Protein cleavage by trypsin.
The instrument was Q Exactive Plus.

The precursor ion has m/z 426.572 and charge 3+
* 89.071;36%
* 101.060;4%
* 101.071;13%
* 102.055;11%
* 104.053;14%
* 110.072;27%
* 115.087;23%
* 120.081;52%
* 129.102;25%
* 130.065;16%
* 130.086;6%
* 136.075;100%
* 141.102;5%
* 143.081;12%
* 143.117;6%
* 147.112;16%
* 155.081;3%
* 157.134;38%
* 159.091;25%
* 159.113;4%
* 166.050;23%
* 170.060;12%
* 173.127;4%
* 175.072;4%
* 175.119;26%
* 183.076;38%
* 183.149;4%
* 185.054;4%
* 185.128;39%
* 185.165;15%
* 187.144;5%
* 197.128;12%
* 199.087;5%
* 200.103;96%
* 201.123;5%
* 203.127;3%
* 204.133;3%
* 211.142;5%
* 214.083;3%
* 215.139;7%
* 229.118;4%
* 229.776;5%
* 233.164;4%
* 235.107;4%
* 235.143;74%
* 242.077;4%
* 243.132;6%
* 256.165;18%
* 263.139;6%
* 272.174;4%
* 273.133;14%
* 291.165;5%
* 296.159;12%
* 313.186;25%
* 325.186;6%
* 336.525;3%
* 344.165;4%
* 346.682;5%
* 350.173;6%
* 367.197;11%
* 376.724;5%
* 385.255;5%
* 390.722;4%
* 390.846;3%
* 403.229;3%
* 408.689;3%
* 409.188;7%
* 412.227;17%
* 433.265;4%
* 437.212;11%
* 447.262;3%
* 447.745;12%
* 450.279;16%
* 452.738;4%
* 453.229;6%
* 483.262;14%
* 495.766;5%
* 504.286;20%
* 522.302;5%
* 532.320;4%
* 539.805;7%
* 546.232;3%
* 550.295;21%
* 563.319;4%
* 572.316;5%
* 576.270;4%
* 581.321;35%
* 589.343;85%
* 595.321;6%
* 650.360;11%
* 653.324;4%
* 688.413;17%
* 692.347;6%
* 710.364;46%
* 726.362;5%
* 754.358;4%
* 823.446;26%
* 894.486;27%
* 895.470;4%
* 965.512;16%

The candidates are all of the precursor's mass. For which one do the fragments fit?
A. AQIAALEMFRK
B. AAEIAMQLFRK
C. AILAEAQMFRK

Option A. The b and y ions that match come to 14 for A, 4 for B and 5 for C.

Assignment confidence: high
Fragment matches: [(147.11, "y1"), (450.28, "y3"), (581.32, "y4"), (291.17, "y4++"), (710.36, "y5"), (823.45, "y6"), (412.23, "y6++"), (894.49, "y7"), (447.75, "y7++"), (965.51, "y8"), (483.26, "y8++"), (539.81, "y9++"), (200.10, "b2"), (313.19, "b3"), (129.10, "y1-H2O"), (130.09, "y1-NH3"), (692.35, "y5-H2O"), (346.68, "y5-H2O++"), (595.32, "y10-NH3++"), (183.08, "b2-NH3"), (296.16, "b3-NH3"), (367.20, "b4-NH3"), (256.17, "int(IAA)"), (101.07, "imm(Q)"), (102.06, "imm(E)"), (104.05, "imm(M)"), (120.08, "imm(F)")]